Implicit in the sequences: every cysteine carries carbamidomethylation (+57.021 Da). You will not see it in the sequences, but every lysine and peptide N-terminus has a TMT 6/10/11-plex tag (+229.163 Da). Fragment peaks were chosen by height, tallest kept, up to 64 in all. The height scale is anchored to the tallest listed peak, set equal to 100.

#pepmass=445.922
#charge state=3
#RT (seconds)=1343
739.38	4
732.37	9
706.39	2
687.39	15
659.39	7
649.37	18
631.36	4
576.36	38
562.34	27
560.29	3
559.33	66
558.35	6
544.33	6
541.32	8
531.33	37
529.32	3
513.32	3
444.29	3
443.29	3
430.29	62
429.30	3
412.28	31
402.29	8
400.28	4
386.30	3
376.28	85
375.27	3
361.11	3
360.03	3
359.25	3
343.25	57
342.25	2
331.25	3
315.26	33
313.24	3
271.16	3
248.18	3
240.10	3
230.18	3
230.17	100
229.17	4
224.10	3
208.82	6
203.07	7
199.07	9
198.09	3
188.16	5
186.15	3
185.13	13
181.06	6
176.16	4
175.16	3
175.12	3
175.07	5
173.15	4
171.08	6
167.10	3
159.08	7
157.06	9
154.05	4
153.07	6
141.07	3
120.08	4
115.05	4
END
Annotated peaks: [(376.28, "y1"), (562.34, "y3"), (649.37, "y4"), (343.25, "b1"), (430.29, "b2"), (559.33, "b3"), (687.39, "b4"), (359.25, "y1-NH3"), (429.30, "y2-H2O"), (544.33, "y3-H2O"), (631.36, "y4-H2O"), (412.28, "b2-H2O"), (541.32, "b3-H2O"), (315.26, "a1"), (402.29, "a2"), (531.33, "a3"), (659.39, "a4"), (175.07, "int(SD-CO)"), (203.07, "int(SD)"), (230.17, "tag ion")]
Best hit: ISEQSDAK (prob. 99%)
Molecular formula: C51[13C]8H100N12[15N]2O20
Monoisotopic mass: 1334.7447 Da
Share of listed intensity explained: 72%
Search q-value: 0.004
Protein: ATP synthase F(1) complex subunit alpha, mitochondrial (ATP5F1A, P25705)
Location: 532-539
Measured neutral mass: 1334.744 Da

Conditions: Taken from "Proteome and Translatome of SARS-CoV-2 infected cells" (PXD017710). Origin (species): Homo sapiens. Conditions of this sample: run type: fraction series; material: cells; fraction: 3. The protein sample was treated with trypsin for digestion. Instrument used: Q Exactive HF. Fragmentation used: HCD.